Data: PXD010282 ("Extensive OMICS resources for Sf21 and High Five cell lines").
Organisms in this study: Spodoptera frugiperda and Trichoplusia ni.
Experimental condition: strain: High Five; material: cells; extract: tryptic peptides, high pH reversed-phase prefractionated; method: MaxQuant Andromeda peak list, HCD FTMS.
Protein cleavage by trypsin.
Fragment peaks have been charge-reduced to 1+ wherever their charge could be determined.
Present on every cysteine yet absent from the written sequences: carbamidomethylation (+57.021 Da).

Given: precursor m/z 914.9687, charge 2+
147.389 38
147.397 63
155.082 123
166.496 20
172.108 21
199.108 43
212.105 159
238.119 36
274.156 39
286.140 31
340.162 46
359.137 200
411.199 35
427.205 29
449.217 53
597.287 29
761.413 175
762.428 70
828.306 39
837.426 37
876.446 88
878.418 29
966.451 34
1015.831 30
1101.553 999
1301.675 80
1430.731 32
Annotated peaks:
y_7: 761.413
y_8: 876.446
y_11: 1101.553
y_13: 1301.675
y_14: 1430.731
b_2: 199.108
b_3: 286.140
b_6-H2O: 597.287
internal-PG: 155.082
Proposed sequence: TPSLESLPGAN[+0.9840]SIGSLER, probability 0.90
Mods: deamidation on N11 | Monoisotopic mass: 1827.9214 Da | Share of listed intensity explained: 62% | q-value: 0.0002 | Precursor neutral mass: 1827.923 Da | Order taken from the database: T1-P2, S6-L7, P8-A10, S12-R18